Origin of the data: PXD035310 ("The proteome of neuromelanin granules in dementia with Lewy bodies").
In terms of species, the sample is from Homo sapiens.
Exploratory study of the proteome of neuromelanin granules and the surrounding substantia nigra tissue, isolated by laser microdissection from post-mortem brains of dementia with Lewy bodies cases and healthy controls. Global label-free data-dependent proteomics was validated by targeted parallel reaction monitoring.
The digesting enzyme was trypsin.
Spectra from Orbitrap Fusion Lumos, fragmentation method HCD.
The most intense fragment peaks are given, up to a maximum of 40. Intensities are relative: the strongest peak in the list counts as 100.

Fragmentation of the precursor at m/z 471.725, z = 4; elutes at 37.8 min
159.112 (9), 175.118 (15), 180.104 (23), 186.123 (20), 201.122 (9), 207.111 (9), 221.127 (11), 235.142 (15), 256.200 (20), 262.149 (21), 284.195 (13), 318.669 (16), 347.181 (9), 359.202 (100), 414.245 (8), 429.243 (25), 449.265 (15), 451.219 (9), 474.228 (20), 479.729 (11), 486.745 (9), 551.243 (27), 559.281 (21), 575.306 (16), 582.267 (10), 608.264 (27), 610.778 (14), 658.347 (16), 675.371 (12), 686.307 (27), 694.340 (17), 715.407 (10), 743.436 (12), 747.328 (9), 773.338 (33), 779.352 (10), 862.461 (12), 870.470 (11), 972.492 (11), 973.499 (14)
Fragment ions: 175.118 is y1+ +R; 262.149 is y2+ +S; 359.202 is y3+ +P; 180.104 is y3++; 474.228 is y4+ +D; 686.307 is y6+ +PD; 773.338 is y7+ +S; 451.219 is y8++ +K; 582.267 is y10++ +DF; 608.264 is b5+; 186.123 is int GK
Best match: (+57.02)-SGKYDLDFKSPDDPSR - 50%; SGKYDLDFK(+57.02)SPDDPSR - 20%
The fragments leave the site open.